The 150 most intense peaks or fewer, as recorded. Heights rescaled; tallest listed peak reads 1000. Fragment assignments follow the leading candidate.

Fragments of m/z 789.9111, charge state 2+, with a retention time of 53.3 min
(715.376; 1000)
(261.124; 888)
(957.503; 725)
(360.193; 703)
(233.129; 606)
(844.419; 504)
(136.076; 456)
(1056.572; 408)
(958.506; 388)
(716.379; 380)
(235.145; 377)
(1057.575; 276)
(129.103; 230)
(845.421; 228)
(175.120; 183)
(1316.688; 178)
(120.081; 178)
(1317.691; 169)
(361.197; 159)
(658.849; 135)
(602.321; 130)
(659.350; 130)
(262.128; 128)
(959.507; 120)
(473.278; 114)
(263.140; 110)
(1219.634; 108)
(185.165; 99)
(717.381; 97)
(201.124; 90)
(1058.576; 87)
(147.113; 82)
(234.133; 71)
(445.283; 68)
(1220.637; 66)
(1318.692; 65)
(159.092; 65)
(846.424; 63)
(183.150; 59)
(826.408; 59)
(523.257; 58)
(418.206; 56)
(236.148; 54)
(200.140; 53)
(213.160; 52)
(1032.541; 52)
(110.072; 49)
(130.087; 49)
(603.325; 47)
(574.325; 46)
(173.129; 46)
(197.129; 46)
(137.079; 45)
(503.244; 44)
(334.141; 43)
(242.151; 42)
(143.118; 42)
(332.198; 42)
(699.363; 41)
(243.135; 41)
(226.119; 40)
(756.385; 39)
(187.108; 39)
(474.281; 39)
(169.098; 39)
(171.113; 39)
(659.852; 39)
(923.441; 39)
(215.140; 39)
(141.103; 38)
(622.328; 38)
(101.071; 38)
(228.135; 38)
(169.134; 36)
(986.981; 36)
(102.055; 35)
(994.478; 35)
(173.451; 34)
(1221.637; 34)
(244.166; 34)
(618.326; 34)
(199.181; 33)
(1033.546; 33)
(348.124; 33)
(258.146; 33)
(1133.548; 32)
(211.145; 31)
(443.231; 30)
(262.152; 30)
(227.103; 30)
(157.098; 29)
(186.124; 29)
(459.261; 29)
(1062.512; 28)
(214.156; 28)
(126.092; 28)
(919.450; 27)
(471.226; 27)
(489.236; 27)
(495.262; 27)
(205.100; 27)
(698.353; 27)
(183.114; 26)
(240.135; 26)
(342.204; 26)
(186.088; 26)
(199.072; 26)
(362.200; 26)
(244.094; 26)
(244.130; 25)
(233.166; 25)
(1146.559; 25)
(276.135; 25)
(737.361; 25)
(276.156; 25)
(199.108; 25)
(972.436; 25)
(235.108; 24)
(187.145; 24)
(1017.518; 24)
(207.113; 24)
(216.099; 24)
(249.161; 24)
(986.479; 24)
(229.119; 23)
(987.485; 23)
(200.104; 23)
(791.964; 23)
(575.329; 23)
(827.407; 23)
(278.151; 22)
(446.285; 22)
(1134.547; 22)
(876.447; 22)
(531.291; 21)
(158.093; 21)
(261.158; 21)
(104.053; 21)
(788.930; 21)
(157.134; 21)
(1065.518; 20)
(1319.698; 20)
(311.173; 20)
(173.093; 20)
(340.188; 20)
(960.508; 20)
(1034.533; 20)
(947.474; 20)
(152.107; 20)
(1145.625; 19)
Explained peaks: 102.06 -> immonium E | 136.08 -> immonium Y | 137.08 -> immonium Y isotope | 143.12 -> int. LG-28 | 158.09 -> y1-17 | 169.13 -> int. VP-28 | 171.11 -> int. LG | 173.13 -> int. SL-28 | 175.12 -> y1 | 183.11 -> int. SL-18 | 185.17 -> int. VI-28 | 197.13 -> int. VP | 199.11 -> int. EP-28 | 201.12 -> int. SL | 213.16 -> int. VI | 215.14 -> int. IE-28 | 227.10 -> int. EP | 233.13 -> int. PY-28 | 234.13 -> int. PY-28 isotope | 235.15 -> a2 | 236.15 -> a2 isotope | 240.14 -> int. SLG-18 | 242.15 -> int. LGA | 243.14 -> int. IE | 244.09 -> int. GAD | 258.15 -> int. SLG | 261.12 -> int. PY | 262.13 -> int. PY isotope | 263.14 -> b2 | 332.20 -> a3 | 340.19 -> int. IEP | 342.20 -> int. VIE | 360.19 -> b3 | 361.20 -> b3 isotope | 362.20 -> b3 2nd isotope | 418.21 -> y4 | 459.26 -> int. VPYV | 473.28 -> int. PYVI | 474.28 -> int. PYVI isotope | 495.26 -> a4 | 523.26 -> b4 | 531.29 -> y5 | 602.32 -> int. PYVIE | 603.33 -> int. PYVIE isotope | 618.33 -> y6 | 622.33 -> b5 | 658.85 -> y12^2+ | 659.35 -> y12^2+ isotope | 659.85 -> y12^2+ 2nd isotope | 698.35 -> y7-17 | 715.38 -> y7 | 716.38 -> y7 isotope | 717.38 -> y7 2nd isotope | 826.41 -> y8-18 | 827.41 -> y8-18 isotope | 844.42 -> y8 | 845.42 -> y8 isotope | 846.42 -> y8 2nd isotope | 957.50 -> y9 | 958.51 -> y9 isotope | 959.51 -> y9 2nd isotope | 960.51 -> y9 3rd isotope | 1056.57 -> y10 | 1057.58 -> y10 isotope | 1058.58 -> y10 2nd isotope | 1219.63 -> y11 | 1220.64 -> y11 isotope | 1221.64 -> y11 2nd isotope | 1316.69 -> y12 | 1317.69 -> y12 isotope | 1318.69 -> y12 2nd isotope | 1319.70 -> y12 3rd isotope
Best candidate: YVPYVIEPSLGADR
Est. probability: 0.99
Other contenders: none found
Calculated monoisotopic mass: 1577.8090 Da | Error: -0.8 ppm | Intensity explained: 79% | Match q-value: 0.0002 | Precursor neutral mass: 1577.808 Da | Order not shown by the fragments: Y1-V2, G11-D13

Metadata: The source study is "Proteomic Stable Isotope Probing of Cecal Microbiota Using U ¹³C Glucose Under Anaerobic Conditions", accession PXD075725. Proteomic stable isotope probing was used to identify active members of mouse cecal microbiota that assimilate carbon from glucose. Cecal microbiota were incubated anaerobically in deoxygenated M9 medium with 100% U-13C glucose, and proteins were analysed by metaproteomics to measure 13C incorporation. The sample: organism: mouse cecal microbiota; treatment: 100% U-13C glucose labelling; medium: deoxygenated M9 medium with 0.3 g/L sodium thioglycolate; setting: anaerobic incubation. The proteins were cleaved with trypsin. Setup: Orbitrap Fusion Lumos, HCD.